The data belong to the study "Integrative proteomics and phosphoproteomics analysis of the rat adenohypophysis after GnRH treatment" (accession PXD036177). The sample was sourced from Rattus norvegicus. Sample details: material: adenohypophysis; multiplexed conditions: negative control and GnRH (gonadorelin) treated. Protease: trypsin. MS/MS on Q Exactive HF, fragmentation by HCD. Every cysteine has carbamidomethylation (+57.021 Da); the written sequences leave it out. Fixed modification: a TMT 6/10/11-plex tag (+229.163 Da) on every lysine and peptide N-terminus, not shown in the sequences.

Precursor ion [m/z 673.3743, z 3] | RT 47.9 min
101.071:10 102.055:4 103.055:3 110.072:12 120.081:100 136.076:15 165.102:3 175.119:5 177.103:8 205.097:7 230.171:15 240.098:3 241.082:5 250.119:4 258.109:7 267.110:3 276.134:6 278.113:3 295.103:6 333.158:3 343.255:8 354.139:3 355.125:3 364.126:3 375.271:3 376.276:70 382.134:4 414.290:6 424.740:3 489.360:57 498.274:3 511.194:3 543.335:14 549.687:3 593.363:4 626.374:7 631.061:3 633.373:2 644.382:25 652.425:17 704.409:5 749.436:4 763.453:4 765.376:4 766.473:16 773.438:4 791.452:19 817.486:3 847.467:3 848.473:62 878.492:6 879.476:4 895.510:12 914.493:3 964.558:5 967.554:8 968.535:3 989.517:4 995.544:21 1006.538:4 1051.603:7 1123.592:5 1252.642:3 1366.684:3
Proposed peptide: IAETFGFQENYIK
Assignment confidence: firm
Modified residues: only the fixed ones; Molecular formula: C89[13C]8H146N18[15N]2O26; Calculated monoisotopic mass: 2017.0926 Da; Mass error: +4.2 ppm; Bonds covered: 12 of 12; From protein: Negative regulator of ubiquitin-like proteins 1 (Nub1, A0ABK0LZ87); Taxon: Rattus norvegicus; Order taken from the database: none
Peak assignments:
120.08	Imm-F
376.28	y1
848.47	b6
489.36	y2
644.38	b4
995.54	b7
791.45	b5
652.43	y3
766.47	y4
230.17	whole tag
136.08	Imm-Y
543.34	b3
895.51	y5
101.07	Imm-Q
343.26	b1
177.10	int. FG-CO
626.37	b4-H2O
205.10	int. FG
258.11	int. QE
276.13	int. FQ
414.29	b2
878.49	y5-NH3
1123.59	b8
763.45	a5
773.44	b5-H2O
102.06	Imm-E
1006.54	y6-NH3
250.12	int. NY-CO
749.44	y4-NH3
1252.64	b9
240.10	int. QE-H2O
1366.68	b10
333.16	int. GFQ
278.11	int. NY